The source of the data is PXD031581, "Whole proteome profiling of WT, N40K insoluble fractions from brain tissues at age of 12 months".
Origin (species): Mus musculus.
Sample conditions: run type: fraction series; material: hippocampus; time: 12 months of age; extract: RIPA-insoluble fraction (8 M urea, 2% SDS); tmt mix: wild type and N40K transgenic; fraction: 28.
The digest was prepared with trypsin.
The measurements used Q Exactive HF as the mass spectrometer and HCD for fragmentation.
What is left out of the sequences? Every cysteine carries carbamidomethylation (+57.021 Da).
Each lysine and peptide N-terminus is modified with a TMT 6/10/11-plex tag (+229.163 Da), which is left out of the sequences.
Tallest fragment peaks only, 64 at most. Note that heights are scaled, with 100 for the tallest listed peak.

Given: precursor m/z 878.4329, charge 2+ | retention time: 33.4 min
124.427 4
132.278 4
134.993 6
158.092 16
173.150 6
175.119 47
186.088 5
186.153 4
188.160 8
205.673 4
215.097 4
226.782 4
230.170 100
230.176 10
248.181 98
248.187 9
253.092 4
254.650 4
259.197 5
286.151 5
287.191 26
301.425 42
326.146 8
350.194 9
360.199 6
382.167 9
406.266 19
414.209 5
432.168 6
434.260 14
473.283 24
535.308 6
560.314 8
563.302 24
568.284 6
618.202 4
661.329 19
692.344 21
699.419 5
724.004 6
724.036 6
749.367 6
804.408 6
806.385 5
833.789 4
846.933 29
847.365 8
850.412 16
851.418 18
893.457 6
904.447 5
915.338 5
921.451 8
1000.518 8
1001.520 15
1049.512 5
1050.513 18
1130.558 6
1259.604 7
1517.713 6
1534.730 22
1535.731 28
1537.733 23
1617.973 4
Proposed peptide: GFEEGTAQM(+15.99)SLGQR
How sure: almost certain
Molecular formula: C70[13C]4H119N20[15N]O26S
Calculated mass: 1754.8460 Da
Precursor mass error: +3.0 ppm
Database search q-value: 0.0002
Protein match: Peptidyl-prolyl cis-trans isomerase FKBP1B (Fkbp1b, Q9Z2I2)
Peak labels:
124.427 4 n/a
132.278 4 n/a
134.993 6 n/a
158.092 16 y_1-17
173.150 6 n/a
175.119 47 y_1
186.088 5 n/a
186.153 4 n/a
188.160 8 n/a
205.673 4 n/a
215.097 4 n/a
226.782 4 n/a
230.170 100 intact tag
230.176 10 n/a
248.181 98 n/a
248.187 9 n/a
253.092 4 n/a
254.650 4 n/a
259.197 5 a_1
286.151 5 y_2-17
287.191 26 b_1
301.425 42 n/a
326.146 8 n/a
350.194 9 n/a
360.199 6 y_3
382.167 9 n/a
406.266 19 a_2
414.209 5 n/a
432.168 6 n/a
434.260 14 b_2
473.283 24 y_4
535.308 6 a_3
560.314 8 y_5
563.302 24 b_3
568.284 6 n/a
618.202 4 n/a
661.329 19 n/a
692.344 21 b_4
699.419 5 n/a
724.004 6 n/a
724.036 6 n/a
749.367 6 b_5
804.408 6 n/a
806.385 5 n/a
833.789 4 n/a
846.933 29 n/a
847.365 8 n/a
850.412 16 b_6
851.418 18 n/a
893.457 6 a_7
904.447 5 n/a
915.338 5 n/a
921.451 8 b_7
1000.518 8 y_10-64
1001.520 15 n/a
1049.512 5 b_8
1050.513 18 n/a
1130.558 6 n/a
1259.604 7 n/a
1517.713 6 n/a
1534.730 22 n/a
1535.731 28 n/a
1537.733 23 n/a
1617.973 4 n/a